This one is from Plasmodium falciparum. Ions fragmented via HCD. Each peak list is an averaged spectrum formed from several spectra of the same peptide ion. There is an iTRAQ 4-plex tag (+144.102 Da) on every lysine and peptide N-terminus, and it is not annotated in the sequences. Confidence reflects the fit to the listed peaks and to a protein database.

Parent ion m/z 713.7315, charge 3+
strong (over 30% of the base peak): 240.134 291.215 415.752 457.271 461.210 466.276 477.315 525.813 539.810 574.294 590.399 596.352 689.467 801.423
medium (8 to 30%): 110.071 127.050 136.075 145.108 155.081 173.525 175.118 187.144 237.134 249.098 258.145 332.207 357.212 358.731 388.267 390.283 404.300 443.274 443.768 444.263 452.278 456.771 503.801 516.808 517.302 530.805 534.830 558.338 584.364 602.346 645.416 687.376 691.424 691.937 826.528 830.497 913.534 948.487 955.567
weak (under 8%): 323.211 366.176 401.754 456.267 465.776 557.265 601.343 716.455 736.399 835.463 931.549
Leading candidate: VKEANTFLFNILGNDR
Probability correct: 99%
Could also be: n/a
Modified residues: only the fixed ones
Elemental formula: C91[13C]6H155N25[15N]2O27
Intensity explained: 43%
Cleavages seen: 11 of 15
Fragment matches:
145.108	tag ion
175.118	y1
323.211	b3²⁺
358.731	b4²⁺
415.752	b5²⁺
457.271	b6-H2O²⁺
461.210	y4
466.276	b6²⁺
530.805	b7-H2O²⁺
539.810	b7²⁺
557.265	y5-NH3
574.294	y5
596.352	b8²⁺
645.416	b3
687.376	y6
716.455	b4
801.423	y7
830.497	b5
913.534	b6-H2O
931.549	b6
948.487	y8